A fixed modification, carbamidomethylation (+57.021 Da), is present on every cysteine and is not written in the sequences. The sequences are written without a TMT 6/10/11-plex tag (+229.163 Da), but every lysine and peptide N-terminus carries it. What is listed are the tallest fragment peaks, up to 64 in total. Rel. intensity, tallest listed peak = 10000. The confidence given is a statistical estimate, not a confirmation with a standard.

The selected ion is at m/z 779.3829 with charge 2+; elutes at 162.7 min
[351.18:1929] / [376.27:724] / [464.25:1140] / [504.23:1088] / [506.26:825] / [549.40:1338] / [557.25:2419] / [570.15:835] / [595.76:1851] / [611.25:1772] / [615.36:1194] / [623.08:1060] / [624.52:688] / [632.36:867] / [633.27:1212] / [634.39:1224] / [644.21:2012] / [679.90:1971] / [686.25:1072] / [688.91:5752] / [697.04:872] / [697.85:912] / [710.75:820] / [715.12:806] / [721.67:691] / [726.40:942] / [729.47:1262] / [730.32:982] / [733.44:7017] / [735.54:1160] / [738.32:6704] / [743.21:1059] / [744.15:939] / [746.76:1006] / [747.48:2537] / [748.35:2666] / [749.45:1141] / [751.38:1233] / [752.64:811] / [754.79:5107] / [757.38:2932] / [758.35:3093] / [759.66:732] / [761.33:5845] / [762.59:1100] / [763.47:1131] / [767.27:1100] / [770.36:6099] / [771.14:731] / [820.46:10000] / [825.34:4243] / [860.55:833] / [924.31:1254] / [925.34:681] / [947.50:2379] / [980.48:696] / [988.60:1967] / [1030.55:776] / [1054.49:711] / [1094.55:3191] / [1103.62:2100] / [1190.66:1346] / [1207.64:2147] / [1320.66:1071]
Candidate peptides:
1. LYQVSPADSGEY: almost certain, 99%
Error: -3.1 ppm | Share of listed intensity explained: 37% | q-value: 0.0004 | Protein: Heparan sulfate proteoglycan 2 (Hspg2, F1LTJ5) | Protein positions: 2796-2807 | Measured neutral mass: 1556.751 Da | Specificity: one end was not made by the enzyme
Labelled peaks: 820.46: b5, 733.44: b4, 738.32: y7, 770.36: parent-H2O++, 825.34: y8, 1103.62: b8, 988.60: b7, 351.18: y3-NH3, 1190.66: b9, 924.31: y9, 634.39: b3, 570.15: y5, 506.26: b2, 925.34: y9 isotope

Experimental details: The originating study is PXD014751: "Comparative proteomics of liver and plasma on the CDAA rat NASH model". In terms of species, the sample is from Rattus norvegicus. Sample conditions: strain: Han Wistar (RjHan:WI); time: 12 weeks on diet; diet: CDAA and CSAA animals mixed in one TMT plex. Cleaved with trypsin. Run on Orbitrap Fusion Lumos, fragmented with CID. Fragments were measured at unit resolution, so match them within 0.5 m/z.